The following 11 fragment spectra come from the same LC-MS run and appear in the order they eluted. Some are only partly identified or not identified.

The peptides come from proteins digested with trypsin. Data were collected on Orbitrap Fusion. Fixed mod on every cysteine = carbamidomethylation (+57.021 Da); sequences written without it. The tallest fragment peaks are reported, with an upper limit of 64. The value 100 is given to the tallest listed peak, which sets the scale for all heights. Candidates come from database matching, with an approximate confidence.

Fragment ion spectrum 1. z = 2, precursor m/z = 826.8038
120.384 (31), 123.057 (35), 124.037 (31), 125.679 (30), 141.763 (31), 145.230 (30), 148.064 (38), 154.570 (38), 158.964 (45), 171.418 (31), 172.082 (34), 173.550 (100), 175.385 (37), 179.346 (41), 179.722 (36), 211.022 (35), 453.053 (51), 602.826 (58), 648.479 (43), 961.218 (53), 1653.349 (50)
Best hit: unidentified

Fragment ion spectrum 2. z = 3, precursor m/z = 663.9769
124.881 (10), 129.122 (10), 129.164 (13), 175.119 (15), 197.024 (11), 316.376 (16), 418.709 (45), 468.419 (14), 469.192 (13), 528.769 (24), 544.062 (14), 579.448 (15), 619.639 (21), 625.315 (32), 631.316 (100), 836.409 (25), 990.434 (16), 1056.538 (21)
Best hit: unknown

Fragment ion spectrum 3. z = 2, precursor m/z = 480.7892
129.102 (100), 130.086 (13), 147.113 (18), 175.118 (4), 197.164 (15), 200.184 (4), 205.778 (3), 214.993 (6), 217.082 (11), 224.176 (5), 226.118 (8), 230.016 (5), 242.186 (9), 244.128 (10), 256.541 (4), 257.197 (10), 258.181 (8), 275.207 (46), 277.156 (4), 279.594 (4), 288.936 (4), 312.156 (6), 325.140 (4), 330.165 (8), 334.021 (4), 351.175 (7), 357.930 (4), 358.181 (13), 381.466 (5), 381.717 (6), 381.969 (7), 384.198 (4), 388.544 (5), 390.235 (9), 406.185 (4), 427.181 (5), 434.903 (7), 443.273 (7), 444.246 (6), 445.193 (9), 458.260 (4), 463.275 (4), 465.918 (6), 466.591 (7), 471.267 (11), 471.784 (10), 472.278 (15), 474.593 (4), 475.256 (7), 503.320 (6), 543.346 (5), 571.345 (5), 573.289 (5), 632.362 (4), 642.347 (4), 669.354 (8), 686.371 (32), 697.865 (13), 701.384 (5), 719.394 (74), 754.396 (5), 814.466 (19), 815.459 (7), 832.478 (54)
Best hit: KLSEIDKK
Assignment confidence: 99%
Mass error: -1.4 ppm
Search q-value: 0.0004
Ion assignments: 147.113 is y1, 275.207 is y2, 390.235 is y3, 503.320 is y4, 632.362 is y5, 719.394 is y6, 832.478 is y7, 242.186 is b2, 458.260 is b4, 571.345 is b5, 686.371 is b6, 814.466 is b7, 129.102 is y1-H2O, 130.086 is y1-NH3, 257.197 is y2-H2O, 258.181 is y2-NH3, 701.384 is y6-H2O, 224.176 is b2-H2O, 543.346 is a5, 471.784 is precursor-H2O++, 472.278 is precursor-NH3++, 217.082 is SE internal, 244.128 is DK internal, 312.156 is LSE-H2O internal, 330.165 is LSE internal, 445.193 is SEID internal

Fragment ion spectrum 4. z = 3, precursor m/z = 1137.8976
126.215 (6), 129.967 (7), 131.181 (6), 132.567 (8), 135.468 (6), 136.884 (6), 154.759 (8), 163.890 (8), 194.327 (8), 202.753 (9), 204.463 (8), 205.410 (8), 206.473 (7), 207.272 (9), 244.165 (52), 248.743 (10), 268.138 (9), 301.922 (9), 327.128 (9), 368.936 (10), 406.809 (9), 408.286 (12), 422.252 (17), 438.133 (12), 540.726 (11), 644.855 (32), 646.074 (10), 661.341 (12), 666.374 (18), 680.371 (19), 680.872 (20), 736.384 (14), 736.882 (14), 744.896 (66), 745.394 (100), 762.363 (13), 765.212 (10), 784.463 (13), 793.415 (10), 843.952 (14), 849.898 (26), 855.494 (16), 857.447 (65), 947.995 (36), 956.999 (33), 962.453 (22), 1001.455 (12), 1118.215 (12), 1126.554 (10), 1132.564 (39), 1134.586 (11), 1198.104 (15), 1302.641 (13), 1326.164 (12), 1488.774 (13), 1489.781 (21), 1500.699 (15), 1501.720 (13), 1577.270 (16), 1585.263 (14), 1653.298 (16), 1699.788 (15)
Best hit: APPRPHKAPAQHAEPQPTPEQQQQSSESQPK
Assignment confidence: 90%
Mass error: -0.2 ppm
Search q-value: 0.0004
Ion assignments: 244.165 is y2, 762.363 is y7, 1500.699 is y13, 849.898 is y15++, 962.453 is y17++, 422.252 is b4, 784.463 is b7, 855.494 is b8, 644.855 is b12++, 680.371 is b13++, 1488.774 is b14, 744.896 is b14++, 793.415 is b15++, 857.447 is b16++, 1001.455 is y9-NH3, 736.384 is b14-NH3++, 947.995 is b18-NH3++, 680.872 is b13++ iso1, 736.882 is b14-NH3++ iso1, 745.394 is b14++ iso1, 1489.781 is b14 iso1

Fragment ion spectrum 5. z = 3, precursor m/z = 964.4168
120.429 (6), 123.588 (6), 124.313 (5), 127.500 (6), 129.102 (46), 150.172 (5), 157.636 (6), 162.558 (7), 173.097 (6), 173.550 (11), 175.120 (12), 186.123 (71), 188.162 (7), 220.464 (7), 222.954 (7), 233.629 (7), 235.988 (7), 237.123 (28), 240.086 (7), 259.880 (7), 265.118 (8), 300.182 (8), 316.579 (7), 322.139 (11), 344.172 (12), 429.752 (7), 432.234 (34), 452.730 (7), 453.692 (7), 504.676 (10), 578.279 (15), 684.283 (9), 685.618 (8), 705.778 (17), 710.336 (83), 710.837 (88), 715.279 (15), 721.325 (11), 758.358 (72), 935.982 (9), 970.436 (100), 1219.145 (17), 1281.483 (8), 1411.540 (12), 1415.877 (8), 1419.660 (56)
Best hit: no confident match

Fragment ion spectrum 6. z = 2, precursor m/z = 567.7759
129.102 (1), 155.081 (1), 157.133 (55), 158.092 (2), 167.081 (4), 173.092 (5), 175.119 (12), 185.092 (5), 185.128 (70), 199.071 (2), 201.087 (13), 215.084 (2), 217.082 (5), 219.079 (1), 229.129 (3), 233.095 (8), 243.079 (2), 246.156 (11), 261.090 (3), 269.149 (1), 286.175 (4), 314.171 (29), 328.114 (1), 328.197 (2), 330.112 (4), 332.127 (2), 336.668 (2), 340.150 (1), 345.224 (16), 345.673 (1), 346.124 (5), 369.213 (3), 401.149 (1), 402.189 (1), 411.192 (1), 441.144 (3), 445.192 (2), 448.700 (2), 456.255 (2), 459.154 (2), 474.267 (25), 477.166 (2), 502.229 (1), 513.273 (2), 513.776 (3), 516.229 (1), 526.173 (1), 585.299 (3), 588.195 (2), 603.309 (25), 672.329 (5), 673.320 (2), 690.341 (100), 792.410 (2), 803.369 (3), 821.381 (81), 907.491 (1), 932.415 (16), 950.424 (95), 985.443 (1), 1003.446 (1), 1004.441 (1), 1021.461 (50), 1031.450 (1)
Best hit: none found

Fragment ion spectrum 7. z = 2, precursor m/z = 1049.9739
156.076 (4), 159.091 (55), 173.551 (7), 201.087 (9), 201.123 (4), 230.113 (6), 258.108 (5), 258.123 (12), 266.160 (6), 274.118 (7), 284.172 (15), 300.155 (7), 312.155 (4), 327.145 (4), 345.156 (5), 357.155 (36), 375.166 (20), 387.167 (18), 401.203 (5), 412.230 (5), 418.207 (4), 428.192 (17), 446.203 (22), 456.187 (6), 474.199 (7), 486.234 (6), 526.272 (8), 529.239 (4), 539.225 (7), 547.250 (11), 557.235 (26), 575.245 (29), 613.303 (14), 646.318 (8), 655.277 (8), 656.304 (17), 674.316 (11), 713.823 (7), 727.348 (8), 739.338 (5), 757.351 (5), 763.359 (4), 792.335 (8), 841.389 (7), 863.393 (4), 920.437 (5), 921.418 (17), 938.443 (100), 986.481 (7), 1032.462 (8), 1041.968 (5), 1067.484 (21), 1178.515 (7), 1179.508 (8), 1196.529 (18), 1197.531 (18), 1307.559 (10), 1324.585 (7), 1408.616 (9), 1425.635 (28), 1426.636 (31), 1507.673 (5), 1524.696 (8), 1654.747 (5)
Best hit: none found

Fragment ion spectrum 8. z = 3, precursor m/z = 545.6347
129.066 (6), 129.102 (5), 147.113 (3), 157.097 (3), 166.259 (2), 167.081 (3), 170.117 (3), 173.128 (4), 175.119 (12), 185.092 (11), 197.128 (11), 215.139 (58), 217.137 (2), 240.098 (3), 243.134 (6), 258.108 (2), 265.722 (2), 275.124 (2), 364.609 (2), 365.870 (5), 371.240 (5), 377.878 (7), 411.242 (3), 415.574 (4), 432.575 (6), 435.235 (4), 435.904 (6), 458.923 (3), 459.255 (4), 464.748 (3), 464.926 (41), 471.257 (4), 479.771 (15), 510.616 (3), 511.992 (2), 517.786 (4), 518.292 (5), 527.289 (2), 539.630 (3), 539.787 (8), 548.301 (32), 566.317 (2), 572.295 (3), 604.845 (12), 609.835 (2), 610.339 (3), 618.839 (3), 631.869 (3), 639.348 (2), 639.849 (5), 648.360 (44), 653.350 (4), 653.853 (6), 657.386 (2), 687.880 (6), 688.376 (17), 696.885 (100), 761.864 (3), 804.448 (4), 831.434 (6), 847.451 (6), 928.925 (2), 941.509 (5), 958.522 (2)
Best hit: EIPSIHHFFRPVR
Assignment confidence: 99%
Mass error: -1.1 ppm
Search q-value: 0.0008
Ion assignments: 175.119 is y1, 371.240 is y3, 411.242 is y6++, 479.771 is y7++, 548.301 is y8++, 604.845 is y9++, 648.360 is y10++, 432.575 is y10+++, 696.885 is y11++, 464.926 is y11+++, 243.134 is b2, 657.386 is y5-NH3, 804.448 is y6-NH3, 941.509 is y7-NH3, 471.257 is y7-NH3++, 539.787 is y8-NH3++, 639.348 is y10-H2O++, 639.849 is y10-NH3++, 687.880 is y11-H2O++, 688.376 is y11-NH3++, 215.139 is a2, 539.630 is precursor-H2O+++, 157.097 is PS-CO internal, 167.081 is PS-H2O internal, 185.092 is PS internal, 197.128 is PV internal, 275.124 is HH internal, 435.235 is PSIH internal, 572.295 is PSIHH internal

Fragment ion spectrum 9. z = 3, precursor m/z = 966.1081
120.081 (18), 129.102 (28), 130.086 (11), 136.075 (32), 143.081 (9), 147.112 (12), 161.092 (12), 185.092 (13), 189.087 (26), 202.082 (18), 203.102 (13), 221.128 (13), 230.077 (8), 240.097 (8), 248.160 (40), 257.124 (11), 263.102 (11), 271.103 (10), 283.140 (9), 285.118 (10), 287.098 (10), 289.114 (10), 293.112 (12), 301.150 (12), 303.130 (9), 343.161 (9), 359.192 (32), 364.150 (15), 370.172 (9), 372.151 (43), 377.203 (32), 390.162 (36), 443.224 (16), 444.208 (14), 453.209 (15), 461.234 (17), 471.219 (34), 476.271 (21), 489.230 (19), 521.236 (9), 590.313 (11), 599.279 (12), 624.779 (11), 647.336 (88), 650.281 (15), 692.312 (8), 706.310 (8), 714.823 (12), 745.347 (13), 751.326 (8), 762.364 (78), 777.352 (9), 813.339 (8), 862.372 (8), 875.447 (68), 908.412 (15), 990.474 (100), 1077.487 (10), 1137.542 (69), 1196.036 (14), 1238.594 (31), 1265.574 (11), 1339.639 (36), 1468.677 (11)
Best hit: TSNSVQQYKDNYETTFDLDGNVETK
Assignment confidence: 99%
Mass error: -0.7 ppm
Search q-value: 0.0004
Ion assignments: 147.112 is y1, 248.160 is y2, 377.203 is y3, 476.271 is y4, 590.313 is y5, 647.336 is y6, 762.364 is y7, 875.447 is y8, 990.474 is y9, 1137.542 is y10, 1238.594 is y11, 1339.639 is y12, 1468.677 is y13, 189.087 is b2, 303.130 is b3, 390.162 is b4, 489.230 is b5, 745.347 is b7, 908.412 is b8, 1265.574 is b11, 714.823 is b12++, 129.102 is y1-H2O, 130.086 is y1-NH3, 359.192 is y3-H2O, 1196.036 is y20-NH3++, 285.118 is b3-H2O, 372.151 is b4-H2O, 471.219 is b5-H2O, 599.279 is b6-H2O, 624.779 is b11-NH3++, 706.310 is b12-NH3++, 161.092 is a2, 461.234 is a5, 185.092 is TT-H2O internal, 202.082 is SN internal, 203.102 is TT internal, 230.077 is DN internal, 257.124 is QQ internal, 263.102 is FD internal, 271.103 is SNS-H2O internal, 283.140 is NSV-H2O internal, 287.098 is DGN internal, 289.114 is SNS internal, 293.112 is YE internal, 301.150 is NSV internal, 343.161 is NVE internal, 364.150 is TFD internal, 443.224 is SVQQ internal, 444.208 is NVET internal, 521.236 is YKDN internal, 120.081 is immonium F, 136.075 is immonium Y

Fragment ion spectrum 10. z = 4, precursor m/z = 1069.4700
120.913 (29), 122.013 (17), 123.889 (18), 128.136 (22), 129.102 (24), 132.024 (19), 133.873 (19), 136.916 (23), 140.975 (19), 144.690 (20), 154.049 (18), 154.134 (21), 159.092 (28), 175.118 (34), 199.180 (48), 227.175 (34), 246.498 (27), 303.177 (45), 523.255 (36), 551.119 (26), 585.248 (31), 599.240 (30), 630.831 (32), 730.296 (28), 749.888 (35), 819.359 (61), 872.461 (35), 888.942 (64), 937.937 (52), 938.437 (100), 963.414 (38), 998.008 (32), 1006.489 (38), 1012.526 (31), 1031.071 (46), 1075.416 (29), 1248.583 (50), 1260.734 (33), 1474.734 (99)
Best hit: no peptide assigned

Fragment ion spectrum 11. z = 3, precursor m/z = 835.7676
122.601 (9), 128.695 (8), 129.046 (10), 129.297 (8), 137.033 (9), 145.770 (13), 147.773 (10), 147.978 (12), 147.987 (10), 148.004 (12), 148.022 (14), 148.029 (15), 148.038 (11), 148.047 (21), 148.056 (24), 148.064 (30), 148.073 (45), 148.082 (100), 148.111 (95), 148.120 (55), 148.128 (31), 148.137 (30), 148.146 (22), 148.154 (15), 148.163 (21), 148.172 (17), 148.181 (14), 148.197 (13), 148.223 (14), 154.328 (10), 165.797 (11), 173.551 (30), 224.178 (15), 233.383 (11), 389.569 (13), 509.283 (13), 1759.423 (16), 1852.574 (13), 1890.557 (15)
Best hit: not identified